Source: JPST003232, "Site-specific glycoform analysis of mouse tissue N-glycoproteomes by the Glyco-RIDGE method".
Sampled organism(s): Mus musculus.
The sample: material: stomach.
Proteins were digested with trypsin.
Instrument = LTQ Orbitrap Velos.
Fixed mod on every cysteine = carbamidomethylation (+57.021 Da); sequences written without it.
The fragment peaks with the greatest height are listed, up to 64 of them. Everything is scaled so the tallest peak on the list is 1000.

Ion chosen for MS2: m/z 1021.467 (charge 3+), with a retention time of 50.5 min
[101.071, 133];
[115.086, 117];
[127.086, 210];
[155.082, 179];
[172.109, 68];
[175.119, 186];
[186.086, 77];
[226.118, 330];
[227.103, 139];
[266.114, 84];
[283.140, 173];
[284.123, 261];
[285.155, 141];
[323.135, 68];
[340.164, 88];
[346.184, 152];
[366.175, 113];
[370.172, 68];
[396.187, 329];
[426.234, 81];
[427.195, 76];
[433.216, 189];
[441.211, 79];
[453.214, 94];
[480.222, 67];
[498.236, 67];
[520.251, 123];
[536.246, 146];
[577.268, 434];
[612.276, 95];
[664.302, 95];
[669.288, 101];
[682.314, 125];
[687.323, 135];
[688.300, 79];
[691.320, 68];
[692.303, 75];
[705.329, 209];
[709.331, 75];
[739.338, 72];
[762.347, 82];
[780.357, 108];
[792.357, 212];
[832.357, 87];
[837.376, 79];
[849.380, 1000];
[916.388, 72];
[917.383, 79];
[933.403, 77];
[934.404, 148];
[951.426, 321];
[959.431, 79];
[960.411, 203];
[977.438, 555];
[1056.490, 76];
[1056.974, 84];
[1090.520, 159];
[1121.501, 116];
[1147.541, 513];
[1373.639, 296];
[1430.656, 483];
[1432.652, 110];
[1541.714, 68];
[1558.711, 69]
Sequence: GPQGPSGQAGNP[Oxidation]GPQGTQGPEGLQGSQGSSGNR
Conf.: 0.70
Fragment annotation: 101.071 Q immonium, 127.086 a2, 155.082 b2, 175.119 y1, 186.086 int. QG, 226.118 int. PQ, 227.103 int. PE, 266.114 b3-NH3, 283.140 b3, 284.123 int. GPE, 323.135 b4-NH3, 340.164 b4, 346.184 y3, 370.172 int. QGPS, 396.187 int. P[Oxidation]GPQ, 433.216 y4, 441.211 int. PSGQA, 480.222 y10-H2O^2, 520.251 y5, 577.268 y6, 687.323 y14^2, 688.300 y7-NH3, 691.320 b8-H2O, 692.303 b8-NH3, 705.329 y7, 709.331 b8, 762.347 b9-H2O, 780.357 b9, 792.357 y8, 832.357 y9-NH3, 837.376 b10, 849.380 y9, 933.403 b11-H2O, 934.404 b11-NH3, 951.426 b11, 959.431 y10-H2O, 960.411 y10-NH3, 977.438 y10, 1056.490 y22^2, 1090.520 y11, 1121.501 b13, 1147.541 y12, 1373.639 y14, 1430.656 y15, 1558.711 y16